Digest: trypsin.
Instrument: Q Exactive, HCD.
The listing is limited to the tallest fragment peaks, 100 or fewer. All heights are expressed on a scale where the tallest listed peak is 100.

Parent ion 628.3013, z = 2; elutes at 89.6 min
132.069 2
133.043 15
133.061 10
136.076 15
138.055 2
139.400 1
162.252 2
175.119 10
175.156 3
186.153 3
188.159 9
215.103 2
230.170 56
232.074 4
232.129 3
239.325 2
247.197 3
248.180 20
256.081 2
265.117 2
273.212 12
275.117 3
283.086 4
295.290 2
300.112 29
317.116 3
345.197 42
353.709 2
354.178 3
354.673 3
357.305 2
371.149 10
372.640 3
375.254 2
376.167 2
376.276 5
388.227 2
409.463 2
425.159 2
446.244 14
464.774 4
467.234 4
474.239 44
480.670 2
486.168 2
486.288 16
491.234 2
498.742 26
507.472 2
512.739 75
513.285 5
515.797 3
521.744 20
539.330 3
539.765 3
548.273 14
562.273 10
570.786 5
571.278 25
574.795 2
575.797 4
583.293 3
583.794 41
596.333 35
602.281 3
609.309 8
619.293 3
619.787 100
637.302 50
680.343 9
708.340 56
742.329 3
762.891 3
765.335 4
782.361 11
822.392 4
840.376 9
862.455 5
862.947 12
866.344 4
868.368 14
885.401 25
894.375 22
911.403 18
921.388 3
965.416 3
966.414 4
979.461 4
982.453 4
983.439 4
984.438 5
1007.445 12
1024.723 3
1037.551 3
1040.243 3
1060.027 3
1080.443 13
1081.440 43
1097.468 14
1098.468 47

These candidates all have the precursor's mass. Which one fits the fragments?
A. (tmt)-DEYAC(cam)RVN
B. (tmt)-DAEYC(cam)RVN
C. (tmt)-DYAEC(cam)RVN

(tmt)-DEYAC(cam)RVN, option A. Ion types: b and y; matched: 13 for A, 10 for B and 9 for C.

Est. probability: 0.99
Explained peaks: immonium C(cam) (133.043) | y1 (133.061) | immonium Y (136.076) | y2-NH3 (215.103) | whole tag (230.170) | AC(cam) internal (232.074) | y2 (232.129) | b1 (345.197) | y3 (388.227) | a2 (446.244) | b2 (474.239) | b6^2 (512.739) | b7^2 (562.273) | a3 (609.309) | y5 (619.293) | prec-NH3^2 (619.787) | b3 (637.302) | a4 (680.343) | b4 (708.340) | y6-NH3 (765.335) | y6 (782.361) | a5 (840.376) | b5 (868.368) | y7-NH3 (894.375) | y7 (911.403) | b6-NH3 (1007.445)